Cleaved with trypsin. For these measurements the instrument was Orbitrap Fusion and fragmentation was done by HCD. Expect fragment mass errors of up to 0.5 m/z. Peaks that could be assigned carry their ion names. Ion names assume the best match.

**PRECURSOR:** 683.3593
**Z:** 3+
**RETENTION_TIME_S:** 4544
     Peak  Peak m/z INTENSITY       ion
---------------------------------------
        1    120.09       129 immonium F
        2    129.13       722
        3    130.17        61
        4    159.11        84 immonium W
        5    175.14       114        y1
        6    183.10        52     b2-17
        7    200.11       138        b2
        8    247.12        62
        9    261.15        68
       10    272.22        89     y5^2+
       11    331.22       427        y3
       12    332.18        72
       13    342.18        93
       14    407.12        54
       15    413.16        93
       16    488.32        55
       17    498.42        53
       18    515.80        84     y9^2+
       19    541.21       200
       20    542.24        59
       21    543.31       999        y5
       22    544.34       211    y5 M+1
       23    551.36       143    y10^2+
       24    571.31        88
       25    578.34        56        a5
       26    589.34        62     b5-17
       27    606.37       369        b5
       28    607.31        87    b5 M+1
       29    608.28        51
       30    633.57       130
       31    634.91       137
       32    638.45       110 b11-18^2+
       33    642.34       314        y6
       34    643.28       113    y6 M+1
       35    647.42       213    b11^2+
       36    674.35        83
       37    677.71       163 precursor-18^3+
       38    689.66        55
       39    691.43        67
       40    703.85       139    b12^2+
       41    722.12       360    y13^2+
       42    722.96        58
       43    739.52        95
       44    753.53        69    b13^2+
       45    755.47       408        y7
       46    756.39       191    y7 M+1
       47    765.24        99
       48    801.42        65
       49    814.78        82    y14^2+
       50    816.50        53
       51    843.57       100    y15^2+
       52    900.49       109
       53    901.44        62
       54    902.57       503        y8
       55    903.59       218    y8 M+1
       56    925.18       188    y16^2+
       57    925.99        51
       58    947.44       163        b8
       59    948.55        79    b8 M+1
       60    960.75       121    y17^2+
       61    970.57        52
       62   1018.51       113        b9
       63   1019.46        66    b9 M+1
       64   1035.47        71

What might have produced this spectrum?
1) KAYGWPEDAKFLVPDGVR (high)

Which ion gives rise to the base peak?
Assignment for m/z 543.31: y5, i.e. the last 5 residues (PDGVR), charge 1+.

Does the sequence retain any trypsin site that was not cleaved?
missed=2; after K1 and K10.

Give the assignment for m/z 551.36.
The signal at m/z 551.36 corresponds to y10^2+, namely the last 10 residues (AKFLVPDGVR), charge 2+.